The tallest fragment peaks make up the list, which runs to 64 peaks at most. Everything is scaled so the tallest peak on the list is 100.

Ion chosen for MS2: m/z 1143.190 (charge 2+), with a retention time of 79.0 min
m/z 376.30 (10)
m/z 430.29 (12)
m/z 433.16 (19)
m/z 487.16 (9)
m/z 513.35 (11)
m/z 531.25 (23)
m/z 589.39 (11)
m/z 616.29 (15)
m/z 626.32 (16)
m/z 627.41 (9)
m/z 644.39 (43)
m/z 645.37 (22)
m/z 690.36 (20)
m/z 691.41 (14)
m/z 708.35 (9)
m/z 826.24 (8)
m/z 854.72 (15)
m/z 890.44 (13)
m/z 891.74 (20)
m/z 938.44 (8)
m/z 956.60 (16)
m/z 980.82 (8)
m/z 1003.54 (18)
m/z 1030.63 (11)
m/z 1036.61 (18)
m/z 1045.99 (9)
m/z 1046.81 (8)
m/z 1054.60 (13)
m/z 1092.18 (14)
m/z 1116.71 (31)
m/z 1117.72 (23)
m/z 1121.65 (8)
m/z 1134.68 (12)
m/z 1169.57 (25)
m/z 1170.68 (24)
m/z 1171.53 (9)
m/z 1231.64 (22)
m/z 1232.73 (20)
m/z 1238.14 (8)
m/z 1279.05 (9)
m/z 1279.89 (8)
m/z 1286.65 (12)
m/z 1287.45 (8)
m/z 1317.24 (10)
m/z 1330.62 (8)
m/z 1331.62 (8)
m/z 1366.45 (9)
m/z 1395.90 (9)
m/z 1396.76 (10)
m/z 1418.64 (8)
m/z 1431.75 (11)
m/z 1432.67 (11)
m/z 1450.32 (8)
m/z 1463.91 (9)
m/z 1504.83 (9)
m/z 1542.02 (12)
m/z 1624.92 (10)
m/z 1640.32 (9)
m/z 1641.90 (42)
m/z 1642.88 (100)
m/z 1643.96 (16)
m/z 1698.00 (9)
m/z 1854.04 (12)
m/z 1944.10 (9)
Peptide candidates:
1) (+229.16)-LSTLPITVDILAETGVGK(+229.16)	99%
Chemical formula: C98[13C]8H183N21[15N]2O31
Annotated peaks: 376.30 = y1, 430.29 = b2, 433.16 = y2, 513.35 = b3-18, 531.25 = b3, 589.39 = y4, 616.29 = y10^2+ or a4, 626.32 = b4-18, 644.39 = b4, 645.37 = b4 iso1, 690.36 = y5, 890.44 = y7, 938.44 = b7-17, 1003.54 = y8, 1036.61 = b8-18, 1054.60 = b8, 1116.71 = y9, 1117.72 = y9 iso1, 1169.57 = b9, 1231.64 = y10, 1232.73 = y10 iso1, 1330.62 = y11, 1331.62 = y11 iso1, 1395.90 = b11, 1431.75 = y12, 1432.67 = y12 iso1, 1624.92 = y14-17, 1641.90 = y14

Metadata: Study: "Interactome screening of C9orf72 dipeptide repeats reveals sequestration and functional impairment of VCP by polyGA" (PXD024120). The sample was prepared from Homo sapiens. Recorded for this sample: strain: HEK293T; material: cells; extract: streptavidin pull-down of biotinylated proteins; mixed conditions: BioID2 alone, BioID2-polyGP, -polyGA, -polyPA, -polyGR, -polyPR, pools. Proteolysis: trypsin. The spectra come from Orbitrap Fusion Lumos, and fragmentation was by CID. The fragment scans are low resolution (about ±0.5 m/z).